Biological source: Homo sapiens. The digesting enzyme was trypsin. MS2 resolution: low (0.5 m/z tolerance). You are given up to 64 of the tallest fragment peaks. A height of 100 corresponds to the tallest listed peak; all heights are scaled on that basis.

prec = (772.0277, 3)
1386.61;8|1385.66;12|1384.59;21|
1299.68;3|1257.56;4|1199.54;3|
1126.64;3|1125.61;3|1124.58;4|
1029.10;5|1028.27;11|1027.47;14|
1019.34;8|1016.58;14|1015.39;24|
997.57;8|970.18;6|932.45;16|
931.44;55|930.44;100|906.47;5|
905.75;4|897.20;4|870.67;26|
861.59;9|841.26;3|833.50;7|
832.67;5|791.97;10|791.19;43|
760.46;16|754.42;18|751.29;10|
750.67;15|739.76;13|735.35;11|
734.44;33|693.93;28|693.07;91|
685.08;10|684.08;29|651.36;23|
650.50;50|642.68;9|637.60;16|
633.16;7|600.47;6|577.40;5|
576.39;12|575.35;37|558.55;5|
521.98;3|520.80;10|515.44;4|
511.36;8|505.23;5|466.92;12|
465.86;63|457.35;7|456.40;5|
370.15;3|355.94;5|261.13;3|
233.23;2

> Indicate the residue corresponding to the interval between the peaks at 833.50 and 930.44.
Gap of 96.94 observed, consistent with residue mass 97.05 for proline (P).

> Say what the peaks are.
- a(2), 233.23
- b(2), 261.13
- y(8)++, 465.86
- b(4), 505.23
- y(10)++, 558.55
- y(5), 575.35
- y(5) isotope, 576.39
- b(11)++, 600.47
- b(5), 633.16
- y(12)++, 650.50
- b(13)-H2O++, 684.08
- b(13)++, 693.07
- b(6), 734.44
- b(6) isotope, 735.35
- y(15)++, 791.19
- y(7), 833.50
- y(16)++, 841.26
- b(16)-H2O++, 861.59
- b(16)++, 870.67
- y(17)++, 905.75
- y(8), 930.44
- y(8) isotope, 931.44
- y(18)++, 970.18
- b(9)-H2O, 997.57
- b(9), 1015.39
- b(9) isotope, 1016.58
- y(19)++, 1027.47
- b(11), 1199.54
- y(12), 1299.68
- b(13), 1384.59
- b(13) isotope, 1385.66

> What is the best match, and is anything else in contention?
M(+15.99)LDEKTPPSPSGQPEEPGM(+15.99)VR
Conf.: 0.98

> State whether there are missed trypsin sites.
1 missed: after K5.

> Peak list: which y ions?
y5, y7, y8, y10, y12, y15, y16, y17, y18 and y19.

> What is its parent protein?
SH3KBP1-binding protein 1 (SHKBP1, Q8TBC3), residues 177 to 197.

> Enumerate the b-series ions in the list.
b2, b4, b5, b6, b9, b11, b13 and b16.